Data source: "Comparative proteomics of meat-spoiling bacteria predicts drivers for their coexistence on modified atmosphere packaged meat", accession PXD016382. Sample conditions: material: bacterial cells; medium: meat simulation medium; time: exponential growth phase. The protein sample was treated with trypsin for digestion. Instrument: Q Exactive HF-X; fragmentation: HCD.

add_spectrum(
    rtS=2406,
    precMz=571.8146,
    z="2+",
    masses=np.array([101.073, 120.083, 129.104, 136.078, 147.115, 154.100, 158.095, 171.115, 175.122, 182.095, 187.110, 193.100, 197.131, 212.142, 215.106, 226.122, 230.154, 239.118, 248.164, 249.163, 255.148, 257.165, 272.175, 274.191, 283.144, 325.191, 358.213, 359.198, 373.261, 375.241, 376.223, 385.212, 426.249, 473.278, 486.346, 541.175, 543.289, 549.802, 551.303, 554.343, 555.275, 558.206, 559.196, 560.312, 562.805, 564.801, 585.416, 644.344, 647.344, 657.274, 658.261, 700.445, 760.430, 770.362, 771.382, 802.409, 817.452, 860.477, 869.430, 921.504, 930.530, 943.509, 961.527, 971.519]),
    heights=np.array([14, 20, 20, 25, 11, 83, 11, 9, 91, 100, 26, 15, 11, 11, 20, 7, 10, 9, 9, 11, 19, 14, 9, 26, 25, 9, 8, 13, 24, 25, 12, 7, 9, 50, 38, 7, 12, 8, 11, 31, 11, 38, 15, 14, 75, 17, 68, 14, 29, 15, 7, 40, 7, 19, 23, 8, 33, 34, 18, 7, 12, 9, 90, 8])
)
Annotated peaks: -
ID: unassigned
Observed mass: 1141.615 Da